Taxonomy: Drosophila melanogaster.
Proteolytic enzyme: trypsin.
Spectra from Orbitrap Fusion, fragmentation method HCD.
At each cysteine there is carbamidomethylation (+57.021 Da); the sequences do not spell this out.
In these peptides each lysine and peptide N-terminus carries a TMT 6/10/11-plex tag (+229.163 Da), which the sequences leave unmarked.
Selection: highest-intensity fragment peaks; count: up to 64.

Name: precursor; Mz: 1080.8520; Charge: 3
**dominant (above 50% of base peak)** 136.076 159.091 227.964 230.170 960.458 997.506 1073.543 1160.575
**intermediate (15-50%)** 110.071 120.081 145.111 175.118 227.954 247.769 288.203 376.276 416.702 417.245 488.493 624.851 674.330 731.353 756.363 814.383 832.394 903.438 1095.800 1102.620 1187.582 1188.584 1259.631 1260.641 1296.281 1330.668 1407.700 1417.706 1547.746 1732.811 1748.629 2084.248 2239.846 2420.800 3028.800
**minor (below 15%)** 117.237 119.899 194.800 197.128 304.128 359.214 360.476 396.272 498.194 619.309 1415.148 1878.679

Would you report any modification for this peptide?
Modifications to report: none.

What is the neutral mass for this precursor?
It comes to 3239.534 Da, via (m/z − 1.00728) × 3.

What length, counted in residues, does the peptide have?
30 residues long.

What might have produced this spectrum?
EGGSGGGTAGLNYGTWESAVYGLAHSDELR
Conf.: 0.99
Alternative assignments: none close

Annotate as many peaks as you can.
[(960.46, "b10"), (159.09, "imm W"), (1160.58, "y10"), (136.08, "imm Y"), (997.51, "y9"), (230.17, "whole tag"), (1073.54, "b11"), (903.44, "b9"), (1417.71, "y13"), (1188.58, "b12 iso1"), (756.36, "y6"), (110.07, "imm H"), (1187.58, "b12"), (288.20, "y2"), (832.39, "b8"), (417.25, "y3"), (175.12, "y1"), (1260.64, "y11 iso1"), (674.33, "b6"), (731.35, "b7"), (814.38, "b8-H2O"), (1330.67, "y12"), (1259.63, "y11"), (1732.81, "y15"), (619.31, "y5"), (359.21, "b1")]